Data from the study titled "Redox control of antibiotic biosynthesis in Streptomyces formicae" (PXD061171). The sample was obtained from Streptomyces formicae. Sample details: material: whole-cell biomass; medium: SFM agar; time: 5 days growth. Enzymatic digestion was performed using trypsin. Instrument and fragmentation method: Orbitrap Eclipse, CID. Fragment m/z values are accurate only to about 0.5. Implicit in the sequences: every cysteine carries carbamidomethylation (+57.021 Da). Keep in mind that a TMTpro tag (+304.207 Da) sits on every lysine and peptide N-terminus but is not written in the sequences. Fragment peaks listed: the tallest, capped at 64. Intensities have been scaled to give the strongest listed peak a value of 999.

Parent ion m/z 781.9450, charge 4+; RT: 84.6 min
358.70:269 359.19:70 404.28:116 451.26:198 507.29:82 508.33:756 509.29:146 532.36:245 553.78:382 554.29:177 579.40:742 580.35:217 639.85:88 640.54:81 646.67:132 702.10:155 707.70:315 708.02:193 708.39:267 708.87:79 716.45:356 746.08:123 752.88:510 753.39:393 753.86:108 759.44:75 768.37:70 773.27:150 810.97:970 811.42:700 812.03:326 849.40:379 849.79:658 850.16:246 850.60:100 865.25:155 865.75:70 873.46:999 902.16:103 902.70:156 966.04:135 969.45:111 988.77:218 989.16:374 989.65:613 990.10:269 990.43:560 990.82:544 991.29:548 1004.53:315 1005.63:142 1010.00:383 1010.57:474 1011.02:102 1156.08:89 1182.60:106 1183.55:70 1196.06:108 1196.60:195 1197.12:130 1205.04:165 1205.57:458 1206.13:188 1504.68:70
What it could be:
1. VQPIFDALKPEGDFGSVHAGK (prob. 99%)
Modifications: only the fixed ones | Elemental formula: C125[13C]21H229N29[15N]6O39 | Calculated monoisotopic mass: 3123.7539 Da | Precursor error: -0.9 ppm | Matched intensity: 52% | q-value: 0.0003 | Protein match: 6-phosphogluconate dehydrogenase, decarboxylating (KY5_4064, A0A291QBT1) | Location: 136-156 | Organism: Streptomyces formicae | Observed mass: 3123.751 Da | Residues whose order the peaks leave open: P3-F5, A7-L8, P10-E11, G12-D13, F14-G15
Marked peaks: y4 2+ (358.70); b1 (404.28); y1 (451.26); y2 (508.33); y2 isotope (509.29); b2 (532.36); y8 2+ (553.78); y3 (579.40); y3 isotope (580.35); y10 2+ (639.85); y13 3+ (646.67); y15 3+ (707.70); y4 (716.45); y16 3+ (746.08); y12 2+ (752.88); b9 2+ (810.97); b18 3+ (849.79); y19 3+ (865.25); b19 3+ (873.46); y6 (902.70); y13 2+ (969.45); b6 (1004.53); b6 isotope (1005.63); b13 2+ (1010.57); b16 2+ (1156.08); b17-H2O 2+ (1196.06); b17 2+ (1205.57); y12 (1504.68)